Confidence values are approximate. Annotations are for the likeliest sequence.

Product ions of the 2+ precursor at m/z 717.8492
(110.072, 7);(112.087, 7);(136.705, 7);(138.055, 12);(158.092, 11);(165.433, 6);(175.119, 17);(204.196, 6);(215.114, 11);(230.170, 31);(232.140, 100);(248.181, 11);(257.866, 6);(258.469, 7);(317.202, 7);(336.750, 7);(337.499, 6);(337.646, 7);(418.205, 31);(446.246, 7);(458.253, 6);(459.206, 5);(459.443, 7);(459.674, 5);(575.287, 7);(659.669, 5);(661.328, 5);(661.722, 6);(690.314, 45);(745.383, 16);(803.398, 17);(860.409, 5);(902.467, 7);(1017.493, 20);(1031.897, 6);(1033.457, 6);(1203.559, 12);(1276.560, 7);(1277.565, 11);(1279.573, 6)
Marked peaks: y1 +R = 175.119, y2 +G = 232.140, y4 +AD = 418.205, y7 +LVD = 745.383, y8 +D = 860.409, b1 +[TMT6plex]-S = 317.202, b2 +E = 446.246, b3 +E = 575.287, b4 +D = 690.314, b5 +L = 803.398, b6 +V = 902.467, b7 +D = 1017.493, b9 +AD = 1203.559, y1-NH3 = 158.092, y2-NH3 = 215.114, immonium R-NH3 = 112.087, tag ion = 230.170
Call: [TMT6plex]-SEEDLVDADGR - 99%
Modified residues: a TMT 6/10/11-plex tag on the N-terminus
Formula: C55[13C]4H96N15[15N]O25
Mass error: +0.1 ppm
Bonds covered: 9 of 10
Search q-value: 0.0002
Species: Mus musculus
Precursor neutral mass: 1433.684 Da

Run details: The sample was obtained from Mus musculus. Recorded for this sample: material: primary lung fibroblasts; tmt channels: control, hypoosmotic, hyperosmotic, low temperature, high temperature (duplicates) mixed in one run. Digestion of the proteins employed trypsin. Mass spectrometer: Q Exactive. Fragmentation method: HCD.